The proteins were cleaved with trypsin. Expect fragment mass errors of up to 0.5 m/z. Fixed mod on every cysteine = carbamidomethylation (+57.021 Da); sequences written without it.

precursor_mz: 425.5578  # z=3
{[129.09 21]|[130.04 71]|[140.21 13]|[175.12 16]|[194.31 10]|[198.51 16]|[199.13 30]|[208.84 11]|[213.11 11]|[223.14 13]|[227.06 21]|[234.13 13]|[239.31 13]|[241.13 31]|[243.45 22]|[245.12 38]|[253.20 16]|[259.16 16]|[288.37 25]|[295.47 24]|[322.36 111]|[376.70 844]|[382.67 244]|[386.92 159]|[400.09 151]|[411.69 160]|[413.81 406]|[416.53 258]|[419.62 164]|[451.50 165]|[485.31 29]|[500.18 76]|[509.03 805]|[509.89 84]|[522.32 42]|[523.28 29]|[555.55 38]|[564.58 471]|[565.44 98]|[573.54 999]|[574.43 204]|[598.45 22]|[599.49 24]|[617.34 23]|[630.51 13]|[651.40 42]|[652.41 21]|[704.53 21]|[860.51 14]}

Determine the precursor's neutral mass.
Mass (neutral) 1273.652 Da, computed as (m/z − 1.00728) × 3.

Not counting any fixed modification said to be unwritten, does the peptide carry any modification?
Yes. To be listed: acetylation on the N-terminus.

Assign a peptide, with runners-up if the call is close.
[Acetyl]-SEDEEKVKLR (99%)

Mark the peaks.
y2 +LR (288.37); y3 +K (416.53); y5(2+) +KV (322.36); y6(2+) +E (386.92); y7(2+) +E (451.50); y8(2+) +D (509.03); y9(2+) +E (573.54); y9(3+) (382.67); b1 +[Acetyl]-S (130.04); y9-H2O(2+) (564.58); y9-H2O(3+) (376.70); b2-H2O (241.13); p-H2O(3+) (419.62)

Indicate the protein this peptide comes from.
Syntaxin-17 (STX17, P56962), residues 2 to 11.

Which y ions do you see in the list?
y2, y3, y5, y6, y7, y8 and y9.

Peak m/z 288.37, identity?
The annotation at m/z 288.37 is y2, which stands for the last 2 residues (LR), charge 1+.